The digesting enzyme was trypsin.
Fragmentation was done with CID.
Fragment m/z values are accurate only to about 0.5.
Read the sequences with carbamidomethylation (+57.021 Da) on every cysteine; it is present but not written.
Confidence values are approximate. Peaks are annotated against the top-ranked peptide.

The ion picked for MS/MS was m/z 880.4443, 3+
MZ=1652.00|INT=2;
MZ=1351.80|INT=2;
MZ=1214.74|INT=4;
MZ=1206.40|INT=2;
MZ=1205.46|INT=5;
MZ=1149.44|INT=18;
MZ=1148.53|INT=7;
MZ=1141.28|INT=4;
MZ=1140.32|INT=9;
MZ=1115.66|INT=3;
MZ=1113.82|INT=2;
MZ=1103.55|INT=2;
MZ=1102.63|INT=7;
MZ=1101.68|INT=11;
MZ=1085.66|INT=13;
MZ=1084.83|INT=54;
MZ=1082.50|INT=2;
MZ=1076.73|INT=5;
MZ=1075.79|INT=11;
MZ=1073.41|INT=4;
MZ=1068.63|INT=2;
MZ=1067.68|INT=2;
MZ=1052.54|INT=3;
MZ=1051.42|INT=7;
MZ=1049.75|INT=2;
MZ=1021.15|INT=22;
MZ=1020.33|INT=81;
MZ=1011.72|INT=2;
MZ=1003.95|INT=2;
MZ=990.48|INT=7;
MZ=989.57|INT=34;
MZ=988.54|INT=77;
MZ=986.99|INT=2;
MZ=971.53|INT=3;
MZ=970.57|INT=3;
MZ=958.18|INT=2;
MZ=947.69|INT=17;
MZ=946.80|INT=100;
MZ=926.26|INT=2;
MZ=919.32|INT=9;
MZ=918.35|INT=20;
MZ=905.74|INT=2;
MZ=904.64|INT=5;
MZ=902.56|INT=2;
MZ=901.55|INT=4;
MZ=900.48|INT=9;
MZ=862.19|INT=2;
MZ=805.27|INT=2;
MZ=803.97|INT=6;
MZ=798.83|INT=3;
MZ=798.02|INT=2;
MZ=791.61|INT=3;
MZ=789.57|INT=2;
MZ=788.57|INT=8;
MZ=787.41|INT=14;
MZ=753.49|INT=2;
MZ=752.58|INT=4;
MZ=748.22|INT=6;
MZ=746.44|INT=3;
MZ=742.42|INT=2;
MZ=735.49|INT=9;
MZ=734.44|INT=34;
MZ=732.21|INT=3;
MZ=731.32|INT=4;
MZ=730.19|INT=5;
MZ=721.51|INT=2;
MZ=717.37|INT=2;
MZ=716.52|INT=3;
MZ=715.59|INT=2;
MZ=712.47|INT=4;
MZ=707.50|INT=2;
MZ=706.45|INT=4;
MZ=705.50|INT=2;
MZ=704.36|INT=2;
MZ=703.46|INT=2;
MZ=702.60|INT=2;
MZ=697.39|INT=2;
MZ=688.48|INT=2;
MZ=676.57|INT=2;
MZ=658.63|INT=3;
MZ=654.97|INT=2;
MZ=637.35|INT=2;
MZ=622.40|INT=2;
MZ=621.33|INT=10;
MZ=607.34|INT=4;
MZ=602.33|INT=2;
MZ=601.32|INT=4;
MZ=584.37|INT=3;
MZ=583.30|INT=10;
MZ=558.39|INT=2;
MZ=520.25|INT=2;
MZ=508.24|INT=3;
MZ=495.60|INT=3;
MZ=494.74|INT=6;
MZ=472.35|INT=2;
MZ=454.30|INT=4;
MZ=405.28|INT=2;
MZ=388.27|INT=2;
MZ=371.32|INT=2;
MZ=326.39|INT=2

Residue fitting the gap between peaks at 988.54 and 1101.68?
The observed gap, 113.14, agrees with the residue mass of leucine or isoleucine (L/I), 113.08.

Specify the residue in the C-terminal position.
Lysine [K].

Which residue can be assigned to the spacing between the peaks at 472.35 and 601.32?
Observed 128.97, residue mass 129.04, matched to glutamate (E).

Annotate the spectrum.
b4-18 = 454.30; b4 = 472.35; b5-18 = 583.30; b5 = 601.32; b5 13C = 602.33; y6 = 607.34; y7-17 = 703.46; b7-18 = 787.41; b7-18 13C = 788.57; b7 = 805.27; b8-18 = 900.48; b8 or y18^2 = 918.35; y19^2 = 946.80; y10-18 = 970.57; y10 = 988.54; y10 13C = 989.57; y20^2 = 1020.33; y21-18^2 = 1075.79; y21^2 = 1084.83; y11 = 1101.68; y11 13C = 1102.63; y22^2 = 1148.53; y12 = 1214.74

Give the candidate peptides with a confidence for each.
ETLQEFGLPGSEHLLPGNLSGGMQK
Est. probability: 0.99

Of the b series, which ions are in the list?
b4, b5 and b7.

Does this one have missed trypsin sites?
None were missed.

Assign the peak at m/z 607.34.
Ion: y6. m/z: 607.34. Corresponds to the last 6 residues (SGGMQK), charge 1+.

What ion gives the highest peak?
The ion observed at m/z 946.80 is y19^2. It represents the last 19 residues (GLPGSEHLLPGNLSGGMQK), charge 2+.